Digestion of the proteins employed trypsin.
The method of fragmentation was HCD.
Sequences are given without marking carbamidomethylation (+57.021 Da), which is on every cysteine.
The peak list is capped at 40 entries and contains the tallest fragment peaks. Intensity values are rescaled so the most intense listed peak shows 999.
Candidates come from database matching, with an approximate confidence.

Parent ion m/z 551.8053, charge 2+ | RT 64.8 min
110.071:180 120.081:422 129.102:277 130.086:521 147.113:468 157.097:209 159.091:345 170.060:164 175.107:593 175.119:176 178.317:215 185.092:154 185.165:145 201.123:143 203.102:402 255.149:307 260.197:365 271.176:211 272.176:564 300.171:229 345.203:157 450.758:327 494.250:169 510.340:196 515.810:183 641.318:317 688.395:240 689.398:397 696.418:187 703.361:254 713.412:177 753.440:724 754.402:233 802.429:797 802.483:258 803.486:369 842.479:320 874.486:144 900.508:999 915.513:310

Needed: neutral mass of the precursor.
Multiplying (m/z − 1.00728) by 2 gives a neutral mass of 1101.596 Da.

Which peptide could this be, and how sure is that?
TTFGWHLIK - 0.99

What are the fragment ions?
imm. H (110.07), imm. F (120.08), y_1-H2O (129.10), y_1-NH3 (130.09), y_1 (147.11), imm. W (159.09), a_2 (175.11), b_2-H2O (185.09), b_2 (203.10), y_2 (260.20), y_7²⁺ (450.76), int GWHL (494.25), y_4 (510.34), y_5 (696.42), y_6 (753.44), y_7 (900.51)

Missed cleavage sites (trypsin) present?
The peptide contains none.

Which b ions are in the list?
b2.

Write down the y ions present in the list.
y1, y2, y4, y5, y6 and y7.